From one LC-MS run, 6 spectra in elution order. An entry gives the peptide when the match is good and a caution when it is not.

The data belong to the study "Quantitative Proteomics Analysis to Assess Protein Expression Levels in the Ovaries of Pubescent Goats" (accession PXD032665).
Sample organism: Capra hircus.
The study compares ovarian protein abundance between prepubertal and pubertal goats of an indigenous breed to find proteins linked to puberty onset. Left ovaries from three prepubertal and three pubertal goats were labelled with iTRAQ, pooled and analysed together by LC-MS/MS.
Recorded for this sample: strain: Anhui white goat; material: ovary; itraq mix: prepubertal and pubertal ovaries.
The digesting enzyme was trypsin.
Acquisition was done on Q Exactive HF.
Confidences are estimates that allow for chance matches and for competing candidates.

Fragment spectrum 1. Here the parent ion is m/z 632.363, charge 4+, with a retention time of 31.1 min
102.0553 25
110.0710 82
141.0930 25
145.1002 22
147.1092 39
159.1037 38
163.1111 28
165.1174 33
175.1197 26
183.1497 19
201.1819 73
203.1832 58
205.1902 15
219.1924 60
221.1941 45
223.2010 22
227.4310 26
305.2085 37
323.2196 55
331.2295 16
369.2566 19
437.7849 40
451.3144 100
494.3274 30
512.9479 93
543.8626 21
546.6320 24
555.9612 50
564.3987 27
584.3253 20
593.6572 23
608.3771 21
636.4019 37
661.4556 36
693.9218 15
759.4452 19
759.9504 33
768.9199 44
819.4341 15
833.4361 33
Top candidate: (+304.21)-K(+304.21)HLVESTNEM(+15.99)APLK(+304.21) as its M+1 isotope
How sure: 0.65
Other possibilities: (+304.21)-K(+304.21)HLVESTN(+0.98)EM(+15.99)APLK(+304.21), probability 0.35
The extra dalton could be deamidation or an isotope peak.
Marked peaks (first sequence):
| m/z | ion |
|---|---|
| 102.0553 | imm. E |
| 110.0710 | imm. H |
| 305.2085 | intact tag |
| 331.2295 | y3++ |
| 369.2566 | b1++ |
| 437.7849 | b2++ |
| 451.3144 | y1+ |
| 494.3274 | b3++ |
| 543.8626 | b4++ |
| 564.3987 | y2+ |
| 608.3771 | b5++ |
| 661.4556 | y3+ |
| 759.4452 | b8++ |
| 759.9504 | b8++ isotope |

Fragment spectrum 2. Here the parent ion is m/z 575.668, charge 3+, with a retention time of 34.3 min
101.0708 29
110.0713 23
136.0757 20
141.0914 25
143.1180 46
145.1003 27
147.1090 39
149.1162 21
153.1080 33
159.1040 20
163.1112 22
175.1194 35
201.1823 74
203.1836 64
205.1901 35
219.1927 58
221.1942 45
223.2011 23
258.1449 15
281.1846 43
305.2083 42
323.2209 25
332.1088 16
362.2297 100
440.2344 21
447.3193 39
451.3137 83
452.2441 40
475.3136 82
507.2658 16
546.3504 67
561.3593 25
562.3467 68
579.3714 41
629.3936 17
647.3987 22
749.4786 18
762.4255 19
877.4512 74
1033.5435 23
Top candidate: (+304.21)-GIATN(+0.98)DVGIQK(+304.21)
How sure: 0.99
Bond coverage: 10 of 10
Marked peaks:
| m/z | ion |
|---|---|
| 101.0708 | imm. Q |
| 305.2083 | intact tag |
| 332.1088 | int. TN(+0.98)D |
| 362.2297 | b1+ |
| 447.3193 | a2+ |
| 451.3137 | y1+ |
| 475.3136 | b2+ |
| 546.3504 | b3+ |
| 561.3593 | y2-H2O+ |
| 562.3467 | y2-NH3+ |
| 579.3714 | y2+ |
| 629.3936 | b4-H2O+ |
| 647.3987 | b4+ |
| 749.4786 | y4+ |
| 762.4255 | b5+ |
| 877.4512 | b6+ |
| 1033.5435 | b8+ |

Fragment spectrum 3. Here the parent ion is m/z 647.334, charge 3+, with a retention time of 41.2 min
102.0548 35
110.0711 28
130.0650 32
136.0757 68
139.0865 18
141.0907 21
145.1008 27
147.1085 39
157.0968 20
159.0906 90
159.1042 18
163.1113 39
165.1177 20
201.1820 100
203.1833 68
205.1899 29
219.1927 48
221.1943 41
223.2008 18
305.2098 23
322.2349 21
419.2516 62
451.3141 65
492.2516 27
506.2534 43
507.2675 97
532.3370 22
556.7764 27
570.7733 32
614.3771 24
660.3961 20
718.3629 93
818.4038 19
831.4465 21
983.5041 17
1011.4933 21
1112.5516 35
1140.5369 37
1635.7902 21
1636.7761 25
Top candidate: (+304.21)-NLQEAEEWYK(+304.21) + a sodium ion in place of a proton (+21.982 Da) (site open)
How sure: 0.90
Marked peaks:
| m/z | ion |
|---|---|
| 102.0548 | imm. E |
| 136.0757 | imm. Y |
| 159.0906 | imm. W |
| 305.2098 | intact tag |
| 419.2516 | b1+ |
| 451.3141 | y1+ |
| 532.3370 | b2+ |
| 556.7764 | y6-NH3++ |
| 614.3771 | y2+ |
| 660.3961 | b3+ |
| 983.5041 | a6+ |
| 1011.4933 | b6+ |
| 1112.5516 | y6-NH3+ |
| 1140.5369 | b7+ |

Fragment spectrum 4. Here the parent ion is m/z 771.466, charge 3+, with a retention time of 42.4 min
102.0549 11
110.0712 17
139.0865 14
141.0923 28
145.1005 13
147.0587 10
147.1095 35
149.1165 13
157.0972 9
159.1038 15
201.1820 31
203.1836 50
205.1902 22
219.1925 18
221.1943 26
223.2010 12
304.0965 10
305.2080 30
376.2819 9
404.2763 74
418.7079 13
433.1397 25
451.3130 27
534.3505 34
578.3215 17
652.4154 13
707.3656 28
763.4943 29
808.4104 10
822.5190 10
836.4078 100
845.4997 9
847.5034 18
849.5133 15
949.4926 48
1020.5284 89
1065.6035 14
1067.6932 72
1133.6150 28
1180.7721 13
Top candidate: no peptide assigned

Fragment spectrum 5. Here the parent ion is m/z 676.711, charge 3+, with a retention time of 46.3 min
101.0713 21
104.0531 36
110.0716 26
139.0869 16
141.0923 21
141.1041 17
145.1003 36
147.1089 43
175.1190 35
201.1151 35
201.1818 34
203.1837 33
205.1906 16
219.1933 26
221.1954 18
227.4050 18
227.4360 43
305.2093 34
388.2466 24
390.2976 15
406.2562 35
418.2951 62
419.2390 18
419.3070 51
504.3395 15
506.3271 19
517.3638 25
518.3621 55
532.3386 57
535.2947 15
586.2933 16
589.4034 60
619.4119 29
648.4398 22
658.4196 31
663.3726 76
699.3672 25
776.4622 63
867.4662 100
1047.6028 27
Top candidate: (+304.21)-NIMLVASQPALQGPER
How sure: 0.85
Bond coverage: 6 of 15
Termini: one end was not made by the enzyme
Marked peaks:
| m/z | ion |
|---|---|
| 101.0713 | imm. Q |
| 104.0531 | imm. M |
| 175.1190 | y1+ |
| 305.2093 | intact tag |
| 504.3395 | a2+ |
| 532.3386 | b2+ |
| 586.2933 | y5+ |
| 663.3726 | b3+ |
| 776.4622 | b4+ |
| 867.4662 | y8+ |

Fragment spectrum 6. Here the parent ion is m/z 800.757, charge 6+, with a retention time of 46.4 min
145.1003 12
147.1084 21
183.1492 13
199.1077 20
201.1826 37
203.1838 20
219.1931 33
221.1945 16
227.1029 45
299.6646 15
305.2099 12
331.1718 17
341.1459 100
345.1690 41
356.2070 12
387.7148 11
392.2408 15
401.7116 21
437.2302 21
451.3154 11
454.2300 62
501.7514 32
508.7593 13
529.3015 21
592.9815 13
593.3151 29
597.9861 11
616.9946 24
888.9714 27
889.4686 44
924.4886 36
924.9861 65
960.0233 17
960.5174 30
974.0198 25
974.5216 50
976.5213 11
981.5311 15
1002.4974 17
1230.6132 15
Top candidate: (+304.21)-WFYSNIDK(+304.21)PLFEGDNDFC(+57.02)VC(+57.02)LK(+304.21)ESFPNLK(+304.21)
How sure: 0.60
Marked peaks:
| m/z | ion |
|---|---|
| 305.2099 | intact tag |
| 451.3154 | y1+ |
| 1002.4974 | b5+ |
| 1230.6132 | b7+ |